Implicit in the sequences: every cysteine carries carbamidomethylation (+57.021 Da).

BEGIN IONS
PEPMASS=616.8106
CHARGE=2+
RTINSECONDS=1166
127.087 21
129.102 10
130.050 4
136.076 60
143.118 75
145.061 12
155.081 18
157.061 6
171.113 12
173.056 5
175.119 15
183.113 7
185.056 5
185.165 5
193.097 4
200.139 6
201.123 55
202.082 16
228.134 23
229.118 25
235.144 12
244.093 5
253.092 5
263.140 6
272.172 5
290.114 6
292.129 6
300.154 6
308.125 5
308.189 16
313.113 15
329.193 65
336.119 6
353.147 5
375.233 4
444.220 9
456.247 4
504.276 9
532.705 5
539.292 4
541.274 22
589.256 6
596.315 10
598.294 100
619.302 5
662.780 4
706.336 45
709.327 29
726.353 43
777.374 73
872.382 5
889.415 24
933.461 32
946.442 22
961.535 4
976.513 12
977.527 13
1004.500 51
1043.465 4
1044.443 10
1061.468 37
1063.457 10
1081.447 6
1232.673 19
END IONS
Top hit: DIAK[+27.9949]ASDEVTR (fairly high)
Calculated monoisotopic mass: 1231.6044 Da; Intensity explained: 28%; Bond coverage: 8 of 10; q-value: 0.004; Protein: Vinculin (VCL, P18206); Species: Homo sapiens
Peak assignments: y1 175.119 | y3 375.233 | y4 504.276 | y5 619.302 | y6 706.336 | y7 777.374 | y8 933.461 | y9 1004.500 | b2 229.118 | b3 300.154 | b4 456.247 | a2 201.123

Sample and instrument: Sample organism: Homo sapiens. Proteolytic enzyme: trypsin.